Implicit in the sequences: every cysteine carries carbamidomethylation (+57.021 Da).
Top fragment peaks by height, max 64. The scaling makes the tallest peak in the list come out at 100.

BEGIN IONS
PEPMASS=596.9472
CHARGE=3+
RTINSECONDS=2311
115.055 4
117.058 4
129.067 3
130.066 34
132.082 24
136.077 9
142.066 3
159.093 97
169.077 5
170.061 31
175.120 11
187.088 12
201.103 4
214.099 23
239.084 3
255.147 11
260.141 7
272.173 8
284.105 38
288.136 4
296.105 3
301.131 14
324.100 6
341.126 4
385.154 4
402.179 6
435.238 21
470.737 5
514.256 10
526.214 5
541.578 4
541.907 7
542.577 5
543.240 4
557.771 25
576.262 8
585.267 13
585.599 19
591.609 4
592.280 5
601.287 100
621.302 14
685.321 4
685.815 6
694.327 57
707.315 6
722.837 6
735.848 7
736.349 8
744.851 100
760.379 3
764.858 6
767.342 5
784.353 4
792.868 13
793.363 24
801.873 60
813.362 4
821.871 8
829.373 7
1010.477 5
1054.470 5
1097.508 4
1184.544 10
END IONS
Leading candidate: WNTWSSSYRSDRLM
Probability correct: 99%
Alternatives: none
Molecular formula: C78H113N23O24S; Calculated monoisotopic mass: 1787.8050 Da; Error: +8.3 ppm; Intensity explained: 66%; Bonds covered: 8 of 13; Protein: Beta-crystallin B1 (CRYBB1, P53674); Order not fixed by the main ion series: Y8-R9, S10-M14
Peak assignments:
m/z 136.077: immonium Y
m/z 159.093: immonium W
m/z 260.141: internal TW-CO
m/z 284.105: b2-NH3
m/z 288.136: internal TW
m/z 301.131: b2
m/z 385.154: b3-NH3
m/z 402.179: b3
m/z 470.737: y7^2
m/z 514.256: y8^2
m/z 557.771: y9^2
m/z 592.280: y10-H2O^2
m/z 601.287: y10^2
m/z 621.302: y5
m/z 685.321: y11-H2O^2
m/z 685.815: y11-NH3^2
m/z 694.327: y11^2
m/z 735.848: y12-H2O^2
m/z 736.349: y12-H2O^2 13C
m/z 744.851: y12^2
m/z 760.379: y6-NH3
m/z 792.868: y13-H2O^2
m/z 793.363: y13-NH3^2
m/z 801.873: y13^2
m/z 1010.477: y8-NH3
m/z 1097.508: y9-NH3
m/z 1184.544: y10-NH3

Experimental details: The origin of the sample is Homo sapiens. Ion dissociation was performed by HCD.